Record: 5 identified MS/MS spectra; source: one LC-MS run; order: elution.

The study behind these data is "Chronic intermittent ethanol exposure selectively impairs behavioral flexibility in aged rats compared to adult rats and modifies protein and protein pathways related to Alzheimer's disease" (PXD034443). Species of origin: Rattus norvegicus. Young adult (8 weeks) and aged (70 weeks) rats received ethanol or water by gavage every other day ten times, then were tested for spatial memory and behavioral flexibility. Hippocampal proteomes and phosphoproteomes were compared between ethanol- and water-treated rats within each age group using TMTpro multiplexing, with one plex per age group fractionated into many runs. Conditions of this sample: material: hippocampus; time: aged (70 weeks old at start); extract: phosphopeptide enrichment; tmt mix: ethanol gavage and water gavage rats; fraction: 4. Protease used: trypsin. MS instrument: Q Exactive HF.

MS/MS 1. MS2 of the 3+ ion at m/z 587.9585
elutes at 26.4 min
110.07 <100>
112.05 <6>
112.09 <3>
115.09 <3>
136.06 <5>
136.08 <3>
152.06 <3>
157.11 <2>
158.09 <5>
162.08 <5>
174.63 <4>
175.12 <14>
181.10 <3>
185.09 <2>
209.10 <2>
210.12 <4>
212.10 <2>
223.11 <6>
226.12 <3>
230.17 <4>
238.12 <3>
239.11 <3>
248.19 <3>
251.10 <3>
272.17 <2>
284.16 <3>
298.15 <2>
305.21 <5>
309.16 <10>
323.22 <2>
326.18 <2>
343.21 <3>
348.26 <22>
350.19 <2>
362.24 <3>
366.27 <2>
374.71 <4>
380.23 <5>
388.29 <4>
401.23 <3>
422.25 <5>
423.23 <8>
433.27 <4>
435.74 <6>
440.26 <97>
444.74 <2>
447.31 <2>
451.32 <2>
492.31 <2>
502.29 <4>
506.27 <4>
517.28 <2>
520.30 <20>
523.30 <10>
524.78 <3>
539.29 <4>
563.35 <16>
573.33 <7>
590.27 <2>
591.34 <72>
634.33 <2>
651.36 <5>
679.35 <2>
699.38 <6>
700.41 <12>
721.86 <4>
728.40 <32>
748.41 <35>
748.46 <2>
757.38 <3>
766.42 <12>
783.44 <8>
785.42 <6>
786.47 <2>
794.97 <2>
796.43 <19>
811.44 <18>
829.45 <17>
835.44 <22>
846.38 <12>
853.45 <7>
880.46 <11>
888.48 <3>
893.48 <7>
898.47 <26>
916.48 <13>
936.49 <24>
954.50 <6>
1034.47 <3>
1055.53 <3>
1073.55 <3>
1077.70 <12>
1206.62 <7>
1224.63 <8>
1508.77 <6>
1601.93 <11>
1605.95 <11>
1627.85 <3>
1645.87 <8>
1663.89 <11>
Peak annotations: 175.12 [y_1 +R], 343.21 [y_3 +PA], 440.26 [y_4 +P], 846.38 [y_7 +PQT[Phospho]], 1034.47 [y_9 +TS], 362.24 [b_1 +[TMTpro]-G], 433.27 [b_2 +A], 520.30 [b_3 +S], 591.34 [b_4 +A], 728.40 [b_5 +H], 829.45 [b_6 +T], 916.48 [b_7 +S], 157.11 [y_1-H2O], 158.09 [y_1-NH3], 326.18 [y_3-NH3], 422.25 [y_4-H2O], 423.23 [y_4-NH3], 523.30 [y_5-H3PO4], 651.36 [y_6-H3PO4], 748.41 [y_7-H3PO4], 374.71 [y_7-H3PO4 2+], 835.44 [y_8-H3PO4], 936.49 [y_9-H3PO4], 1073.55 [y_10-H3PO4], 502.29 [b_3-H2O], 573.33 [b_4-H2O], 811.44 [b_6-H2O], 898.47 [b_7-H2O], 1224.63 [b_10-H3PO4], 492.31 [a_3], 563.35 [a_4], 700.41 [a_5], 888.48 [a_7], 185.09 [internal SP], 209.10 [internal AH], 226.12 [internal PQ], 239.11 [internal HT], 110.07 [Imm-H], 112.09 [Imm-R-NH3], 305.21 [whole tag]
Potential peptides:
* [TMTpro]-GASAHTSPQT[Phospho]PPAR (secure)
Modified residues: a TMTpro tag on the N-terminus and phosphorylation on T10
Calculated monoisotopic mass: 1760.8532 Da

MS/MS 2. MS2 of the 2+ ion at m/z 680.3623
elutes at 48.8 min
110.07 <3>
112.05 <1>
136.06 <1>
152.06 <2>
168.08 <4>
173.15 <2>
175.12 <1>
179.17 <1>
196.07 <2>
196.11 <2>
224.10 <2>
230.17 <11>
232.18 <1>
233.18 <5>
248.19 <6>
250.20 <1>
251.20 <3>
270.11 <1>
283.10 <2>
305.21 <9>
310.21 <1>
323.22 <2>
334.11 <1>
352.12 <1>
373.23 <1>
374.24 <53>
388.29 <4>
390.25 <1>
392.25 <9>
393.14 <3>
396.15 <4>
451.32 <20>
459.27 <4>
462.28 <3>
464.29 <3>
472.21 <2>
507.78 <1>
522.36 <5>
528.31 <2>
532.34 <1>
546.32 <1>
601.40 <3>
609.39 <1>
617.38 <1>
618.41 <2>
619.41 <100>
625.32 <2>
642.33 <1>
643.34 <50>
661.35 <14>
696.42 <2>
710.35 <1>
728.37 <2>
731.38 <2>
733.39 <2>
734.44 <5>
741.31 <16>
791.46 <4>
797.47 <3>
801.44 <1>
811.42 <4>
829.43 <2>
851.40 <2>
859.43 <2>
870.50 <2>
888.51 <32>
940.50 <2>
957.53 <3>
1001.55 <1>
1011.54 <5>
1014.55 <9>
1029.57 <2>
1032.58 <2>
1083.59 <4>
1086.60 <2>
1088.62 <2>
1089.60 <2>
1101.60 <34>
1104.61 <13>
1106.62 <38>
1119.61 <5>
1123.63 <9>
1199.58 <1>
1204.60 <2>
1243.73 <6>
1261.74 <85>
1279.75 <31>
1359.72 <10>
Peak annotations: 451.32 [y_1 +K[TMTpro]], 522.36 [y_2 +A], 619.41 [y_3 +P], 734.44 [y_4 +D], 791.46 [y_5 +G], 888.51 [y_6 +P], 472.21 [b_1 +[TMTpro]-S[Phospho]], 741.31 [b_4 +PGD], 601.40 [y_3-H2O], 870.50 [y_6-H2O], 528.31 [b_3-H3PO4], 643.34 [b_4-H3PO4], 811.42 [b_6-H3PO4], 1359.72 [precursor], 270.11 [internal PGD], 305.21 [whole tag]
Potential peptides:
* [TMTpro]-S[Phospho]PGDPAK[TMTpro] (secure)
Modified residues: a TMTpro tag on the N-terminus, phosphorylation on S1 and a TMTpro tag on K7
Calculated monoisotopic mass: 1358.7092 Da

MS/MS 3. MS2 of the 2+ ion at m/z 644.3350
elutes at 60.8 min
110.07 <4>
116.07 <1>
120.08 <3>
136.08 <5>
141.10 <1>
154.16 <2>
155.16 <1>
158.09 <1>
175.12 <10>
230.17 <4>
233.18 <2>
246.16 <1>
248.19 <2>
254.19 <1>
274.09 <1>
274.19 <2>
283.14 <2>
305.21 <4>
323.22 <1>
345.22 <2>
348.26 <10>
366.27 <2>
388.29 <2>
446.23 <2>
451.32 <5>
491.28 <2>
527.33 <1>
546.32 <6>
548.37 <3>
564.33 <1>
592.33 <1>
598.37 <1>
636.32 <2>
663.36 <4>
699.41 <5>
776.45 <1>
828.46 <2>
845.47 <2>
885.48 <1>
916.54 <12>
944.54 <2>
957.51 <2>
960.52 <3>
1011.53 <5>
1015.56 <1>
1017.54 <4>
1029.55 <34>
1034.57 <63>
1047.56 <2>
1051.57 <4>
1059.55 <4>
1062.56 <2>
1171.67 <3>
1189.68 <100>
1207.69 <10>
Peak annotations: 175.12 [y_1 +R], 246.16 [y_2 +A], 345.22 [y_3 +V], 491.28 [b_2 +[TMTpro]-GE], 592.33 [b_3 +T], 663.36 [b_4 +A], 776.45 [b_5 +L], 158.09 [y_1-NH3], 527.33 [y_5-H3PO4], 598.37 [y_6-H3PO4], 699.41 [y_7-H3PO4], 828.46 [y_8-H3PO4], 845.47 [b_6-H3PO4], 944.54 [b_7-H3PO4], 564.33 [a_3], 305.21 [whole tag]
Potential peptides:
* [TMTpro]-GETALS[Phospho]VAR (probable)
Modified residues: a TMTpro tag on the N-terminus and phosphorylation on S6
Calculated monoisotopic mass: 1286.6556 Da

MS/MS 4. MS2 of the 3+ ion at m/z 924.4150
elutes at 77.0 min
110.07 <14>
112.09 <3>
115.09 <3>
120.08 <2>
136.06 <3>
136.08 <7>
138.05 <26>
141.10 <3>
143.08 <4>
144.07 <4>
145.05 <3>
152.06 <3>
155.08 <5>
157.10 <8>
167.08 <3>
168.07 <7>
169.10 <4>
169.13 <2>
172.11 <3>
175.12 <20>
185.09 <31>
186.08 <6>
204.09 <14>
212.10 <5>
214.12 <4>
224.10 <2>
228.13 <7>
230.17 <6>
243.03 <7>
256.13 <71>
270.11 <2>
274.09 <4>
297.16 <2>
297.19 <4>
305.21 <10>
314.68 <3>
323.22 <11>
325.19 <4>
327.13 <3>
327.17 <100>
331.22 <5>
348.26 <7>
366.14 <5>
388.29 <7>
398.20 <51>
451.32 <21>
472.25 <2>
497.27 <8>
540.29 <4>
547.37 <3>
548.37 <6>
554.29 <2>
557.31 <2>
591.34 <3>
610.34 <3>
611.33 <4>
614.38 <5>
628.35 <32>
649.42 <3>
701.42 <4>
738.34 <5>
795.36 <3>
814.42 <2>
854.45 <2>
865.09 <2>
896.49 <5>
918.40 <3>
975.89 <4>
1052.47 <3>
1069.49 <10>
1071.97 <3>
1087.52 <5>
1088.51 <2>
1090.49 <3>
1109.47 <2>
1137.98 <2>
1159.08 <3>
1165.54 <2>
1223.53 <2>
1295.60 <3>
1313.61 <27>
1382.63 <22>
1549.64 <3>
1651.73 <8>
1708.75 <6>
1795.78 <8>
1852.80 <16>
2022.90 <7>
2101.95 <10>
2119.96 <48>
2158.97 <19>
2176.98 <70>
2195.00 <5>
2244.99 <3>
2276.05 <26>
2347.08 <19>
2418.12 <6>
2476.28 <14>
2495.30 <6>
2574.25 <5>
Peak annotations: 175.12 [y_1 +R], 331.22 [y_2 +R], 557.31 [y_4 +PE], 628.35 [y_5 +A], 314.68 [y_5 2+], 814.42 [y_7 +AD], 1087.52 [y_10 +GSE], 1313.61 [y_12 +PE], 975.89 [y_19 2+], 1109.47 [y_22 2+ +PGL], 1137.98 [y_23 2+ +G], 185.09 [b_2 +[Acetyl]-AA], 256.13 [b_3 +A], 327.17 [b_4 +A], 398.20 [b_5 +A], 497.27 [b_6 +V], 554.29 [b_7 +G], 540.29 [y_4-NH3], 610.34 [y_5-H2O], 611.33 [y_5-NH3], 1295.60 [y_12-H2O], 1382.63 [y_13-H3PO4], 1651.73 [y_16-H3PO4], 1708.75 [y_17-H3PO4], 1795.78 [y_18-H3PO4], 1852.80 [y_19-H3PO4], 2022.90 [y_21-H3PO4], 2119.96 [y_22-H3PO4], 2176.98 [y_23-H3PO4], 2276.05 [y_24-H3PO4], 2347.08 [y_25-H3PO4], 2418.12 [y_26-H3PO4], 167.08 [b_2-H2O], 157.10 [a_2], 228.13 [a_3], 918.40 [precursor-H2O 3+], 115.09 [internal AA-CO], 141.10 [internal AP-CO], 143.08 [internal AA], 155.08 [internal GP], 169.10 [internal AP], 212.10 [internal GPG], 214.12 [internal AAA], 270.11 [internal PGD], 325.19 [internal AVGP], 327.13 [internal GPGD], 112.09 [Imm-R-NH3]
Potential peptides:
* [Acetyl]-AAAAAVGPGLGSGPGDS[Phospho]PEGSEADAPERR (probable)
Modified residues: acetylation on the N-terminus and phosphorylation on S17
Calculated monoisotopic mass: 2770.2195 Da

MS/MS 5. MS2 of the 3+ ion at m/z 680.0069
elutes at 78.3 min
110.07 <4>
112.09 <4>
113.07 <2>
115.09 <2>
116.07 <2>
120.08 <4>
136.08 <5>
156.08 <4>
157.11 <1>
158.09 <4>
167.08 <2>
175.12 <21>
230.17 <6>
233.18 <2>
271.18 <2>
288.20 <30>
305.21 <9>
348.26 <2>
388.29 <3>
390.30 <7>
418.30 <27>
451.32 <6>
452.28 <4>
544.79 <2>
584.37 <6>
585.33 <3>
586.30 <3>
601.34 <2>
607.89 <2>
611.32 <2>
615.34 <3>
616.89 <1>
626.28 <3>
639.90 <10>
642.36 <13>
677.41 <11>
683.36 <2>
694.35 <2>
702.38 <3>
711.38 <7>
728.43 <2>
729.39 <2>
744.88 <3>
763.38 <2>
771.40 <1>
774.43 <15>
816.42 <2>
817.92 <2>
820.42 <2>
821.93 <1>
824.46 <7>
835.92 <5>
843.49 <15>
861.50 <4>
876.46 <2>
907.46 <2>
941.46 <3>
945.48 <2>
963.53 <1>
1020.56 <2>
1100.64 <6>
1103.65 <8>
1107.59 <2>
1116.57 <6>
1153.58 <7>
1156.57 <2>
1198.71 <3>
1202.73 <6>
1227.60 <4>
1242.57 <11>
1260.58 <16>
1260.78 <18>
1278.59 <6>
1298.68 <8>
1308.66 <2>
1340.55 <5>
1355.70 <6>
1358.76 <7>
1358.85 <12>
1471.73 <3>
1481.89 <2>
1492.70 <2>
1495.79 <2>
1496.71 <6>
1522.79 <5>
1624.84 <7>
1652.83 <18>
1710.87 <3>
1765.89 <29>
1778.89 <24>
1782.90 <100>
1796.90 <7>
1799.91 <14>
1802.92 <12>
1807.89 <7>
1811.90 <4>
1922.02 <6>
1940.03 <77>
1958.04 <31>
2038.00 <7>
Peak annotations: 175.12 [y_1 +R], 288.20 [y_2 +L], 585.33 [y_5 +PAE], 642.36 [y_6 +G], 452.28 [b_1 +[TMTpro]-F], 615.34 [b_2 +Y], 702.38 [b_3 +S], 816.42 [b_4 +N], 1116.57 [b_7 +SGR], 157.11 [y_1-H2O], 158.09 [y_1-NH3], 271.18 [y_2-NH3], 711.38 [y_7-H3PO4], 824.46 [y_8-H3PO4], 744.88 [y_14-H3PO4 2+], 1298.68 [b_9-H3PO4], 1355.70 [b_10-H3PO4], 1652.83 [b_13-H3PO4], 2038.00 [precursor], 112.09 [Imm-R-NH3], 120.08 [Imm-F], 136.08 [Imm-Y], 305.21 [whole tag]
Potential peptides:
* [TMTpro]-FYSNSGRLS[Phospho]GPAELR (secure)
Modified residues: a TMTpro tag on the N-terminus and phosphorylation on S9
Calculated monoisotopic mass: 2037.0005 Da